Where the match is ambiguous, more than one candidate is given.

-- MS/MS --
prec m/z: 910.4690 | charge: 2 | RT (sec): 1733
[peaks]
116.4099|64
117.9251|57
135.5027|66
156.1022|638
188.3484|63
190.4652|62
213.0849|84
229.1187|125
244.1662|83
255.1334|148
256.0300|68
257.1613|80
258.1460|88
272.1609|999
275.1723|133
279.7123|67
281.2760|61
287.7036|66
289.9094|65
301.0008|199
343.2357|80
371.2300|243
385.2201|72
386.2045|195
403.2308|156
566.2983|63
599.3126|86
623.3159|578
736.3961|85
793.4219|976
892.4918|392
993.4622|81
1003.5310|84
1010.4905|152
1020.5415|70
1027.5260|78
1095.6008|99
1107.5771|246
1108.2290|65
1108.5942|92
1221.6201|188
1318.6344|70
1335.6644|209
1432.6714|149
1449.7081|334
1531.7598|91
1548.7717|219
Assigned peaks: y2+ = 275.1723, y3+ = 403.2308, y4+ = 566.2983, y5+ = 623.3159, y6+ = 736.3961, y7+ = 793.4219, y8+ = 892.4918, y9+ = 1020.5415, y10+ = 1107.5771, y11+ = 1221.6201, y12+ = 1335.6644, y13+ = 1449.7081, y14+ = 1548.7717, b2+ = 272.1609, b3+ = 371.2300, b5+ = 599.3126, b9+ = 1027.5260, y2-H2O+ = 257.1613, y2-NH3+ = 258.1460, y3-H2O+ = 385.2201, y3-NH3+ = 386.2045, y9-NH3+ = 1003.5310, y12-NH3+ = 1318.6344, y13-NH3+ = 1432.6714, y14-NH3+ = 1531.7598, b2-NH3+ = 255.1334, b9-NH3+ = 1010.4905, a2+ = 244.1662, a3+ = 343.2357
Peptide call: AK(lac)VNNNSQVGLGYQQK (confidence 0.90)
PTMs: lactylation on K2 | Theoretical neutral mass: 1818.9224 Da | Explained intensity: 76% | Bonds covered: 13 of 15 | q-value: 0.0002 | Precursor neutral mass: 1818.923 Da

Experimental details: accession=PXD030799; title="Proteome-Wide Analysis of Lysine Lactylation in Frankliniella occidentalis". The origin of the sample is Frankliniella sp. BIOUG14947-G11. The peptides result from digestion with trypsin. Data were collected with HCD fragmentation on Q Exactive HF.